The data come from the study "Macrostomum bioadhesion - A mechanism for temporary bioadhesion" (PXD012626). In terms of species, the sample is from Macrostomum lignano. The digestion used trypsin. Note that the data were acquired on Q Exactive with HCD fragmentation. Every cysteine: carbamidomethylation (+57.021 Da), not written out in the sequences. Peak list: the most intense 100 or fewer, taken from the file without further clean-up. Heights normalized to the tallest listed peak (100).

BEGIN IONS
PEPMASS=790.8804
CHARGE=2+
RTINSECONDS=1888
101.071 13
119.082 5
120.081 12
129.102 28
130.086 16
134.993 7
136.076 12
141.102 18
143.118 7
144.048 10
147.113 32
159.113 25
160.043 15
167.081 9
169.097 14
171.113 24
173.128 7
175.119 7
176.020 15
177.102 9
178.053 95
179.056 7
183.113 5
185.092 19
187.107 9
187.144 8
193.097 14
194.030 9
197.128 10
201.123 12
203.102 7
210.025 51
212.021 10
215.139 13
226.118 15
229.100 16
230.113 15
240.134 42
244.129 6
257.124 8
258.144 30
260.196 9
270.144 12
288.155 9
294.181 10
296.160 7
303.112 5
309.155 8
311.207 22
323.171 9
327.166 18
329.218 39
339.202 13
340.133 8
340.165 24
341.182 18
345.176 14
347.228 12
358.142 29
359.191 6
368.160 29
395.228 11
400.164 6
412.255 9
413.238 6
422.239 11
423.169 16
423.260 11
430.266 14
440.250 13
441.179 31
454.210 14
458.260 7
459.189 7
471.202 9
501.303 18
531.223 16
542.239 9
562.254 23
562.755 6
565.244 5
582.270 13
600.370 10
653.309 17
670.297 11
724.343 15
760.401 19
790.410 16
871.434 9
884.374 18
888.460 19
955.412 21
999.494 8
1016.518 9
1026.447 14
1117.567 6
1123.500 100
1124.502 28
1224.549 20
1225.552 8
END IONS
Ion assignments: y1 = 147.113; y2 = 294.181; y3 = 454.210; y4 = 582.270; y5 = 653.309; y6 = 724.343; y7 = 884.374; y8 = 955.412; y9 = 1026.447; y10 = 1123.500; y10++ = 562.254; y11 = 1224.549; b2 = 171.113; b3 = 258.144; b5 = 458.260; b11 = 999.494; y1-H2O = 129.102; y1-NH3 = 130.086; y4-NH3 = 565.244; b3-H2O = 240.134; b4-H2O = 339.202; b5-H2O = 440.250; a2 = 143.118; a5 = 430.266; GSV-H2O internal = 226.118; GSV internal = 244.129; TPA internal = 270.144; SVT internal = 288.155; AAC internal = 303.112; TPAA internal = 341.182; GSVT internal = 345.176; PAAC internal = 400.164; PAACA internal = 471.202; PAACAA internal = 542.239; imm Q = 101.071; imm F = 120.081; y10++ isotope = 562.755; y10 isotope = 1124.502; y11 isotope = 1225.552
Top hit: LGSVTPAACAAQCFK
Estimated confidence: 99%
Mods: only the fixed ones
Formula: C67H109N19O21S2
Calculated monoisotopic mass: 1579.7487 Da
Precursor mass error: -1.5 ppm
Share of listed intensity explained: 43%
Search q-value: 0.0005
Observed mass: 1579.746 Da
Stretches of unproven order: L1-G2